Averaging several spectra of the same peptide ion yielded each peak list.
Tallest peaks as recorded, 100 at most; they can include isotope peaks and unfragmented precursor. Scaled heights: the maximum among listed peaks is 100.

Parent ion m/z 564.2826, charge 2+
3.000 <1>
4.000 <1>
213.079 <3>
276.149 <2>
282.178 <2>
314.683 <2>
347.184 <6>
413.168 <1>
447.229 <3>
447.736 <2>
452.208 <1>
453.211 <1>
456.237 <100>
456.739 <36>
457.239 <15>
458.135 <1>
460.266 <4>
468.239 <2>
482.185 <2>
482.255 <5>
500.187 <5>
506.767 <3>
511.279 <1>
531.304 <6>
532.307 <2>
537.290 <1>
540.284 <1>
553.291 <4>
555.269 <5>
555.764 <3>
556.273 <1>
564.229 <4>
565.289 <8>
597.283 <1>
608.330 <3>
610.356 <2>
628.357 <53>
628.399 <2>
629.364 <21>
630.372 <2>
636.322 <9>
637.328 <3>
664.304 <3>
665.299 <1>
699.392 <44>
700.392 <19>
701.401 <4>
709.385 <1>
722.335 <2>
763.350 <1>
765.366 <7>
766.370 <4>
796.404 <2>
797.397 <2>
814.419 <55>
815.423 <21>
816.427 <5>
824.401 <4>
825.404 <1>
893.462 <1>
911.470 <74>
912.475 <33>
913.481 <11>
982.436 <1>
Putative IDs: {"DTPDAPALAEK": 0.99}
Mods: none; Residues whose order the peaks leave open: E10-K11
Annotation:
213.079 int. PD
276.149 y2+
282.178 int. PAL
314.683 y6++
347.184 y3+
447.229 y9-H2O++
447.736 y9-H2O++ M+1
452.208 int. PDAPA
456.237 y9++
456.739 y9++ M+1
457.239 y9++ M+2
460.266 y4+
482.185 b5-H2O+
482.255 int. PALAE
500.187 b5+
506.767 y10++
531.304 y5+
532.307 y5+ M+1
555.269 p-H2O++
555.764 p-NH3++
556.273 p-NH3++ M+1
565.289 int. PDAPAL
610.356 y6-H2O+
628.357 y6+
629.364 y6+ M+1
630.372 y6+ M+2
699.392 y7+
700.392 y7+ M+1
701.401 y7+ M+2
763.350 b8-H2O+
796.404 y8-H2O+
797.397 y8-NH3+
814.419 y8+
815.423 y8+ M+1
816.427 y8+ M+2
893.462 y9-H2O+
911.470 y9+
912.475 y9+ M+1
913.481 y9+ M+2

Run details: The sample under study is from Zea mays. The fragments were produced by CID.